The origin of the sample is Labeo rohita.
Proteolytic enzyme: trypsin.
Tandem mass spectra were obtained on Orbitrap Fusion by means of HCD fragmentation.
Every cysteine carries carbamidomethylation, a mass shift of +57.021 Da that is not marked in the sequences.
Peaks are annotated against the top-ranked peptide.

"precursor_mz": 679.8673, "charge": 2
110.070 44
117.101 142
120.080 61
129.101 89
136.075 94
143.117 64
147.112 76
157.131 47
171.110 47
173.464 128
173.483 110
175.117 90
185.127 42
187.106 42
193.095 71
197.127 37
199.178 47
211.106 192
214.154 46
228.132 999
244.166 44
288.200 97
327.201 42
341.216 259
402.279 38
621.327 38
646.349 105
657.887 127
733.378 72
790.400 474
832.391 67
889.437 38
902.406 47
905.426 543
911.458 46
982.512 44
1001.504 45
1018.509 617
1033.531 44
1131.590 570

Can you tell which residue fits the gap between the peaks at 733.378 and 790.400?
Gap: 57.022 | Match: glycine (G) | Residue mass: 57.021

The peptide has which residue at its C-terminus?
Residue: arginine (R).

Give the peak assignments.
{"175.117": "y1", "211.106": "b2-NH3", "228.132": "b2", "288.200": "y2", "341.216": "b3", "621.327": "y12-H2O^2", "646.349": "y6", "733.378": "y7", "790.400": "y8", "905.426": "y9", "1018.509": "y10", "1131.590": "y11"}

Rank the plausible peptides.
VQILDGSGTAELR (almost certain)

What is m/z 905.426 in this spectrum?
The peak at m/z 905.426 is y9: the last 9 residues (DGSGTAELR), charge 1+.

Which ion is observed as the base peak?
m/z 228.132 corresponds to b2, i.e. the first 2 residues (VQ), charge 1+.